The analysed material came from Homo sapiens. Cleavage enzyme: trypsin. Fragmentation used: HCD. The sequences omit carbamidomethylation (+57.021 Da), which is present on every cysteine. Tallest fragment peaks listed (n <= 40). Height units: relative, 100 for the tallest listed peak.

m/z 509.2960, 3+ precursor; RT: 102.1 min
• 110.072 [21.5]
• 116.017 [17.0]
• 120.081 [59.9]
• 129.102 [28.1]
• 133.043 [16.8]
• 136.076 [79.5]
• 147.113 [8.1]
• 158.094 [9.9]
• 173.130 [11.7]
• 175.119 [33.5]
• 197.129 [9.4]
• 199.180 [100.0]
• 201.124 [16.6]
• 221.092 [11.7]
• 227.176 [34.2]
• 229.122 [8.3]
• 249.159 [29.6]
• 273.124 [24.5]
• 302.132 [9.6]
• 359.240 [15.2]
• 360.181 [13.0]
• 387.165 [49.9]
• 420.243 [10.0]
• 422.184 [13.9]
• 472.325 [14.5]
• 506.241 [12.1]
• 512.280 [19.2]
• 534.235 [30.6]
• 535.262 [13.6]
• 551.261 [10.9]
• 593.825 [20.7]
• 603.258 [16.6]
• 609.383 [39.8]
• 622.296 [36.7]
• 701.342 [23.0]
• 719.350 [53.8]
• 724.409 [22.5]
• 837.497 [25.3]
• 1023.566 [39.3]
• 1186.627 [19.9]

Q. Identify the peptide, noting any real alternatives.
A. LILYGELDHILAR 99%

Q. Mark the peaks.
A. H immonium (110.072), Y immonium (136.076), y1-NH3 (158.094), y1 (175.119), a2 (199.180), int YG (221.092), b2 (227.176), y3 (359.240), y4 (472.325), y9++ (512.280), y5 (609.383), y6 (724.409), y7 (837.497), y9 (1023.566), y10 (1186.627)

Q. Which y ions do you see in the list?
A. y1, y3, y4, y5, y6, y7, y9 and y10.

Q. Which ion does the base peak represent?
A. It is a2 at m/z 199.180: the first 2 residues (LI), charge 1+, minus CO.